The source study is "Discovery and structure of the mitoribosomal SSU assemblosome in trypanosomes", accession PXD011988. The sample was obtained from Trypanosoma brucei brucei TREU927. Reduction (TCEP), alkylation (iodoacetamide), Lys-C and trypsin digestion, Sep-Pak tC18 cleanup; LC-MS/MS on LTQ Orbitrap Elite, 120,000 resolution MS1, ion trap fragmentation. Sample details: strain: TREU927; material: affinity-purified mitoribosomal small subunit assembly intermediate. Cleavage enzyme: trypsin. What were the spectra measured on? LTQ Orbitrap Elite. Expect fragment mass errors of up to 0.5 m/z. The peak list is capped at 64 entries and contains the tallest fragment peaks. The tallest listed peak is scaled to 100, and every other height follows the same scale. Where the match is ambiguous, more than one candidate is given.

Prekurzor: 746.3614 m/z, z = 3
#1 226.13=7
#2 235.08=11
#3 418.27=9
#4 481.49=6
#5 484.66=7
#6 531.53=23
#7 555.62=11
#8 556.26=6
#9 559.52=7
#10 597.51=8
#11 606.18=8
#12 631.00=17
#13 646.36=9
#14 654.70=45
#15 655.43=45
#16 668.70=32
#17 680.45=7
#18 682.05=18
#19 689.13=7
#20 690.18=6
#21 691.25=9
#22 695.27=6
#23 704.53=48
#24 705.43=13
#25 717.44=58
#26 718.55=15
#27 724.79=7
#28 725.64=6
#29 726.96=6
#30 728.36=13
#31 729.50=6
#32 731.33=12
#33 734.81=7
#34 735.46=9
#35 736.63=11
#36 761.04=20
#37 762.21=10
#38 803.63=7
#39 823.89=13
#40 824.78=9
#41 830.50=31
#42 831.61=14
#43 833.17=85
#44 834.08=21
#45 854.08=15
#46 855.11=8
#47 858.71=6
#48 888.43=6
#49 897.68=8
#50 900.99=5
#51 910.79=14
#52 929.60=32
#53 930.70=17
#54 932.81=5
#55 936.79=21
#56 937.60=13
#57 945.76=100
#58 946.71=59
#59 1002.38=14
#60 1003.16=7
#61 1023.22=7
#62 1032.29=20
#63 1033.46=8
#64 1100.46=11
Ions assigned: 418.27 (y3 +NER); 531.53 (y4 +L); 717.44 (y5 +W); 830.50 (y6 +I); 929.60 (y7 +V); 833.17 (y13++); 945.76 (y15++ +PK); 631.00 (y15+++); 1002.38 (y16++ +L); 668.70 (y16+++); 235.08 (b2 +SF); 597.51 (b10++); 654.70 (b11++ +D); 704.53 (b12++ +V); 761.04 (b13++ +I); 854.08 (b14++ +W); 910.79 (b15++ +L); 1032.29 (b17++ +NE); 726.96 (y11-H2O++); 1023.22 (b17-H2O++); 718.55 (y5 isotope); 831.61 (y6 isotope); 930.70 (y7 isotope)
Interpretation: SFLPKPPQEMDVIWLNER plus a calcium ion in place of two protons (+37.947 Da), site not determined, 90%
Species: Trypanosoma brucei